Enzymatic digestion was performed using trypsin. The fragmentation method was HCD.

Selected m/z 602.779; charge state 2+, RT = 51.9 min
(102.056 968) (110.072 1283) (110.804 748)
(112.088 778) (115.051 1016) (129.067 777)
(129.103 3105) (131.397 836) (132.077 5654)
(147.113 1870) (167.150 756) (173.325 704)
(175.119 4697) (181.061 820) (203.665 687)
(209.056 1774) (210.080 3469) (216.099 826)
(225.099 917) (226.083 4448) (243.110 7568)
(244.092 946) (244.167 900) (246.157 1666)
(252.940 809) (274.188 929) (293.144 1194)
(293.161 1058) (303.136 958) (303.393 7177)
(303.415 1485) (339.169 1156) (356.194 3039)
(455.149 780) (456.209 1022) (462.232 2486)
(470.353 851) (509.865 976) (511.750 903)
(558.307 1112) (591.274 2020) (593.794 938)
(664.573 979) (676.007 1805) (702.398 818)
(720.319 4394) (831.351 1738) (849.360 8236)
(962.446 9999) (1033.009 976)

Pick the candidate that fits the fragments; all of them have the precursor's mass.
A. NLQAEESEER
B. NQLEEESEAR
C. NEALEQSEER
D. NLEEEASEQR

B; NQLEEESEAR.

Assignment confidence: very strong, 99%
Fragment annotation: 102.056: immonium E, 112.088: immonium R-NH3, 175.119: y1, 225.099: b2-H2O, 226.083: b2-NH3, 243.110: b2, 246.157: y2, 339.169: b3-NH3, 356.194: b3, 462.232: y4, 591.274: y5, 720.319: y6, 831.351: y7-H2O, 849.360: y7, 962.446: y8